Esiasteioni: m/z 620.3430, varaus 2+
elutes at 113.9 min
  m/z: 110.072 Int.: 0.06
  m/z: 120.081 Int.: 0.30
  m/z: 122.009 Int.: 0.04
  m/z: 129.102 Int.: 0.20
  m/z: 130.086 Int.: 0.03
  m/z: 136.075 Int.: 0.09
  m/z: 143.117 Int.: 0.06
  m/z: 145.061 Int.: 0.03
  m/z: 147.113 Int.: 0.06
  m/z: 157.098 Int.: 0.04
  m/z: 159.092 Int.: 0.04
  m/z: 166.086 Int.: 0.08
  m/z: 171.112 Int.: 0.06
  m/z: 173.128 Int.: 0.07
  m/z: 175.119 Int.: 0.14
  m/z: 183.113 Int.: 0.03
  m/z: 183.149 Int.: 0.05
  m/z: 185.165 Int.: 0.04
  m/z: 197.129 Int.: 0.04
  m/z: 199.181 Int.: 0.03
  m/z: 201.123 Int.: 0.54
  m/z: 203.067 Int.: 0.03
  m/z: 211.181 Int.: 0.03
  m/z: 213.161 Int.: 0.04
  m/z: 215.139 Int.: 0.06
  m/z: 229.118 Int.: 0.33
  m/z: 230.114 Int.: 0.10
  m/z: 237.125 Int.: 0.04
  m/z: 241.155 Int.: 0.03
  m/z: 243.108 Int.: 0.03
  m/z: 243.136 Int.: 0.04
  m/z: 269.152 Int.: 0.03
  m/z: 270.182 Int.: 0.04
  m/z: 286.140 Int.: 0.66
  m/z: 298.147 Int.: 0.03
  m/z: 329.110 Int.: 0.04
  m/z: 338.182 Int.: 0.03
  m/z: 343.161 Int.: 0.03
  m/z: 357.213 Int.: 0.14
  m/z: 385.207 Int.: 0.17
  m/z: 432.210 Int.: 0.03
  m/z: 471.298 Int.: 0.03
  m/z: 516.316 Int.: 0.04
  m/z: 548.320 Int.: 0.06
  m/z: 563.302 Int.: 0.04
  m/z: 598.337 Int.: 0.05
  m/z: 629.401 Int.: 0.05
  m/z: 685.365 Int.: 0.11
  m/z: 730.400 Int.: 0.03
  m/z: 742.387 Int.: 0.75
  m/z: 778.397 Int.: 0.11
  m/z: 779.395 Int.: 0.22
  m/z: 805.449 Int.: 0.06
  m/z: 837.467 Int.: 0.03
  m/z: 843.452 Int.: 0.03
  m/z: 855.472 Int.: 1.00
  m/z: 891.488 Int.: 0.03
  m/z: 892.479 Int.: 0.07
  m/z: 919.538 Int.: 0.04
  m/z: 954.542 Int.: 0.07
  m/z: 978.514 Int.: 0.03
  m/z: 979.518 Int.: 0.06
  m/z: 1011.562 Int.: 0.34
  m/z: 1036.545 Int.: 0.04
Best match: DLGVLGSFIYR
How sure: 99%
Modified residues: none | Calculated mass: 1238.6659 Da | Error: +4.5 ppm | Explained intensity: 72% | Bonds covered: 8 of 10 | Source protein: Vacuolar protein sorting-associated protein 33A (Vps33a, Q63615) | Position in protein: 127-137
Assigned peaks: 175.119 = y1 | 338.182 = y2 | 598.337 = y4 | 685.365 = y5 | 742.387 = y6 | 855.472 = y7 | 954.542 = y8 | 1011.562 = y9 | 229.118 = b2 | 286.140 = b3 | 385.207 = b4 | 837.467 = y7-H2O | 201.123 = a2 | 357.213 = a4 | 129.102 = int. GV-CO | 143.117 = int. LG-CO | 145.061 = int. GS | 157.098 = int. GV | 171.112 = int. LG | 185.165 = int. VL-CO | 213.161 = int. VL | 270.182 = int. LGV | 120.081 = immonium F | 136.075 = immonium Y

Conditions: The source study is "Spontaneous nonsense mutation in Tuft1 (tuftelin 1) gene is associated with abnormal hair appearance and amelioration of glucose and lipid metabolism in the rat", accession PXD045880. Biological source: Rattus norvegicus. Sample details: strain: BXH6 recombinant inbred; material: liver; genotype: Tuft1 nonsense mutant. Digested with trypsin. Fragmentation was carried out by HCD, with Orbitrap Exploris 480 as the instrument.